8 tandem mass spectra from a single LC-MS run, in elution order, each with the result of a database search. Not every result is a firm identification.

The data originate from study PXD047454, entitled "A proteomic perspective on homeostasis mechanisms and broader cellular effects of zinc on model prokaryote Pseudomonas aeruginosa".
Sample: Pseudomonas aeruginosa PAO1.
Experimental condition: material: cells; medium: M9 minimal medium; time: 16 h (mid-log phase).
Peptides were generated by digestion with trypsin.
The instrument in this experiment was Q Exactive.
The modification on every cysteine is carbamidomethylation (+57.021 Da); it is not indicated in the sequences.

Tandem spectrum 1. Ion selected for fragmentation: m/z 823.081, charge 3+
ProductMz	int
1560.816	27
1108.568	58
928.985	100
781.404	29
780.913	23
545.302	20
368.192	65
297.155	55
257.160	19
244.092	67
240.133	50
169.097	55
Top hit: DQPAAQPAQPLNQPHTIDAQAQK
Confidence: tentative, 60%
Peaks accounted for: {"y5+": 545.302, "y10+": 1108.568, "y14+": 1560.816, "y14++": 780.913, "y17++": 928.985, "b2+": 244.092, "y2-H2O+": 257.160, "int. PA": 169.097, "int. PAA": 240.133, "int. QPA": 297.155, "int. QPAA": 368.192}

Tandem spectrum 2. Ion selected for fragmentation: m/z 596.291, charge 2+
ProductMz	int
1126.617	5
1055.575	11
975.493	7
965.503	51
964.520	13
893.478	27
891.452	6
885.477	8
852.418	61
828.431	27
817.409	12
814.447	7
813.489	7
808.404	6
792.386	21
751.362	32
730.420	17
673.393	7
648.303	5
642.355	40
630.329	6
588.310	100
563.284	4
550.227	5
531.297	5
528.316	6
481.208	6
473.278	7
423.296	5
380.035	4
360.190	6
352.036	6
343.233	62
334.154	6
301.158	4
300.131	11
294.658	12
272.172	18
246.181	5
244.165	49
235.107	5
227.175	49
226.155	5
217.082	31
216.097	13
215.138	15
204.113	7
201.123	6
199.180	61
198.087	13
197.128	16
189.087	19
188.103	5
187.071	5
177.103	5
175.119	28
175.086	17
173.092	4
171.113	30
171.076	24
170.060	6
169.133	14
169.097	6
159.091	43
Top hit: TDFWNGQPVK
Confidence: firm, 99%
Modified residues: none | Calculated mass: 1190.5720 Da
Peaks accounted for: {"y2+": 246.181, "y3+": 343.233, "y5+": 528.316, "y6+": 642.355, "y7+": 828.431, "y8+": 975.493, "b2+": 217.082, "b4+": 550.227, "a2+": 189.087, "int. NGQ": 300.131, "immonium W": 159.091}

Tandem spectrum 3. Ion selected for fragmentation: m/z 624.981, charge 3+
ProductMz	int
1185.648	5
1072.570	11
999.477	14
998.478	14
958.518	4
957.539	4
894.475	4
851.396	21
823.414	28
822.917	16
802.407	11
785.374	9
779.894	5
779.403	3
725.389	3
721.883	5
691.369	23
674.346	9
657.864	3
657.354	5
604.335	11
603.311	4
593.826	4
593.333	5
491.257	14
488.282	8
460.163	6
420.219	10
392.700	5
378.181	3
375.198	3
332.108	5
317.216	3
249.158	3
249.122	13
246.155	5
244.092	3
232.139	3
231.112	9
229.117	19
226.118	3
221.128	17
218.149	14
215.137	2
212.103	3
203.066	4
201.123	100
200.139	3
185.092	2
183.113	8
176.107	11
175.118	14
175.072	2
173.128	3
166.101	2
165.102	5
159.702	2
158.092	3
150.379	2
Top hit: DLSDEQIDQLRNEVAK
Confidence: firm, 99%
Modified residues: none | Calculated mass: 1871.9225 Da
Peaks accounted for: {"y2+": 218.149, "y3+": 317.216, "y8+": 957.539, "y9+": 1072.570, "y10+": 1185.648, "y10++": 593.333, "y11++": 657.354, "y12++": 721.883, "y13++": 779.403, "y14++": 822.917, "b2+": 229.117, "y2-H2O+": 200.139, "a2+": 201.123, "int. SDE": 332.108, "int. SDEQ": 460.163, "y14++ isotope": 823.414}

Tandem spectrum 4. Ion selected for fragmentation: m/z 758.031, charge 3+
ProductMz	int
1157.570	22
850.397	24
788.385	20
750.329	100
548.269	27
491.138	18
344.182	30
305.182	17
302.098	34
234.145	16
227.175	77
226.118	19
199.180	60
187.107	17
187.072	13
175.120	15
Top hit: LLLDYAQAYNSGNVSDDQASK
Confidence: good, 90%
Modified residues: none | Calculated mass: 2271.0655 Da
Peaks accounted for: {"y2+": 234.145, "y3+": 305.182, "y5+": 548.269, "y7+": 750.329, "b2+": 227.175, "a2+": 199.180, "int. VS": 187.107}

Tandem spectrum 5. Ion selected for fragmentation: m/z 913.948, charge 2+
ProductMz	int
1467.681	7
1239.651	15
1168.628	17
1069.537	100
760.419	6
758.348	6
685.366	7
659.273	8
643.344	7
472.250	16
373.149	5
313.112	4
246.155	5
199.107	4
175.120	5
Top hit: AWDSQAVPTWGGVPAER
Confidence: good, 90%
Modified residues: none | Calculated mass: 1825.8747 Da
Peaks accounted for: {"y1+": 175.120, "y4+": 472.250, "y7+": 685.366, "y10+": 1069.537, "y11+": 1168.628, "y12+": 1239.651, "b3+": 373.149, "b6+": 659.273, "b7+": 758.348, "int. PT": 199.107}

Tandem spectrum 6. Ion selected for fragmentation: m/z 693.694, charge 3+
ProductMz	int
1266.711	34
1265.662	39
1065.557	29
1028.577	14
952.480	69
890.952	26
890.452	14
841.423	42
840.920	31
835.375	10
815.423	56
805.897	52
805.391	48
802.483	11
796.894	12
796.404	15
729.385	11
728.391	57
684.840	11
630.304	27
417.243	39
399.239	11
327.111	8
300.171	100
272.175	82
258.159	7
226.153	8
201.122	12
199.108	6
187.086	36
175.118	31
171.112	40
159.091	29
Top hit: LWVAPSCSLLHSPVDLER
Confidence: firm, 99%
Modified residues: only the fixed ones | Calculated mass: 2078.0619 Da
Peaks accounted for: {"y1+": 175.118, "y3+": 417.243, "y6+": 728.391, "y7+": 815.423, "y8+": 952.480, "y9+": 1065.557, "y15++": 840.920, "y16++": 890.452, "b2+": 300.171, "b3+": 399.239, "y14-NH3++": 796.894, "a2+": 272.175, "int. VA": 171.112, "int. SL": 201.122, "immonium W": 159.091, "y15++ isotope": 841.423, "y16++ isotope": 890.952}

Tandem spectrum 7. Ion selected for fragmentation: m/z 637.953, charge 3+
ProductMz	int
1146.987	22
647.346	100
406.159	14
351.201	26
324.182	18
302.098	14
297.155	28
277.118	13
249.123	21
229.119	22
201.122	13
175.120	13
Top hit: GCDEGLFEELDPAQFGK
Confidence: tentative, 60%
Peaks accounted for: {"y3+": 351.201, "y6+": 647.346, "y6++": 324.182, "int. LD-CO": 201.122, "int. LD": 229.119, "int. FE-CO": 249.123, "int. FE": 277.118, "int. PAQ": 297.155, "int. DEG": 302.098, "int. FEE": 406.159}

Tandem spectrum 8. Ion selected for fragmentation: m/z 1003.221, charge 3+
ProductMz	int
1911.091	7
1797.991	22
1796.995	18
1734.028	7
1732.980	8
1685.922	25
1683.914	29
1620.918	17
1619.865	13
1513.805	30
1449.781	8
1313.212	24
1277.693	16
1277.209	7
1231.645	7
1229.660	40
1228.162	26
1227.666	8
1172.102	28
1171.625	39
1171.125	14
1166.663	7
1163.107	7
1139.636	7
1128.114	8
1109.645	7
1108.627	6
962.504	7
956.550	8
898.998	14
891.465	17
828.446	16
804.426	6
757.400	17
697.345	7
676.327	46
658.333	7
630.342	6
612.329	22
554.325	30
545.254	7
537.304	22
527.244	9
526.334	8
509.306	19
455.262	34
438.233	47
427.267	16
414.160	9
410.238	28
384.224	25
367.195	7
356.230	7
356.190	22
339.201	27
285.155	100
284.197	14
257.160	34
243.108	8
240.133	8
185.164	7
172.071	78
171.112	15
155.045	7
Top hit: GNLVAVISDGTAILGLGNLGPLASKPVM[Oxidation]EGK
Confidence: good, 90%
Modified residues: oxidation on M28 | Calculated mass: 3006.6424 Da
Peaks accounted for: {"y6+": 676.327, "y7+": 804.426, "y8+": 891.465, "y9+": 962.504, "y12+": 1229.660, "y15+": 1513.805, "y15++": 757.400, "y17+": 1683.914, "y18+": 1796.995, "y18++": 898.998, "y24++": 1171.125, "y25++": 1227.666, "y26++": 1277.209, "b2+": 172.071, "b3+": 285.155, "b4+": 384.224, "b5+": 455.262, "b6+": 554.325, "b25++": 1166.663, "y6-H2O+": 658.333, "b2-NH3+": 155.045, "b4-NH3+": 367.195, "b5-NH3+": 438.233, "b6-NH3+": 537.304, "a3+": 257.160, "a4+": 356.230, "a5+": 427.267, "a6+": 526.334, "int. VA": 171.112, "int. LVA": 284.197, "int. GPLA": 339.201, "y18+ isotope": 1797.991}